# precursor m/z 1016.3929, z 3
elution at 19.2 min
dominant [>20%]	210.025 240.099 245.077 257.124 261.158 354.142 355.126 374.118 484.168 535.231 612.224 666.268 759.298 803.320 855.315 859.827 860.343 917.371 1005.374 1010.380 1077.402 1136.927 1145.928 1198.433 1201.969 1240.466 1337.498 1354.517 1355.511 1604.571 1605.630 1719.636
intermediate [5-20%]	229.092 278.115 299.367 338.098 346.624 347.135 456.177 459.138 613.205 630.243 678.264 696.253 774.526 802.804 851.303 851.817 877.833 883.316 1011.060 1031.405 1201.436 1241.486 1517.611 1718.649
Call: QQDEEQNNDDINSYNYC[Carbamidomethyl]NHMC[Carbamidomethyl]NNK (0.99)
Molecular formula: C119H175N39O50S3; Bonds covered: 14 of 23; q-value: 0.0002; Neutral mass: 3046.157 Da; Order not shown by the fragments: D3-E5, Q6-N8, D9-I11, C21-N22, N23-K24
Peak identities: y(2) 261.158 | y(4) 535.231 | y(5) 666.268 | y(6) 803.320 | y(7) 917.371 | y(8) 1077.402 | y(9) 1240.466 | y(10) 1354.517 | y(11)^2 759.298 | y(12)^2 802.804 | y(13) 1718.649 | y(13)^2 859.827 | y(16)^2 1031.405 | b(2) 257.124 | b(5) 630.243 | y(10)-17 1337.498 | y(13)-17^2 851.303 | y(18)-17^2 1136.927 | b(2)-17 240.099 | b(3)-18 354.142 | b(3)-17 355.126 | b(4)-17 484.168 | b(5)-18 612.224 | b(5)-17 613.205 | b(7)-17 855.315 | b(10)-18 1198.433 | precursor-18^3 1010.380 | int(NN) 229.092 | int(DE) 245.077 | int(YN) 278.115 | int(DEE) 374.118 | y(10) isotope 1355.511

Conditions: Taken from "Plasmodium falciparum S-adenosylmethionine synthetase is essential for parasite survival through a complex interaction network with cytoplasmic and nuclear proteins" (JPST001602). Cleavage enzyme: trypsin. Which fragmentation method? HCD.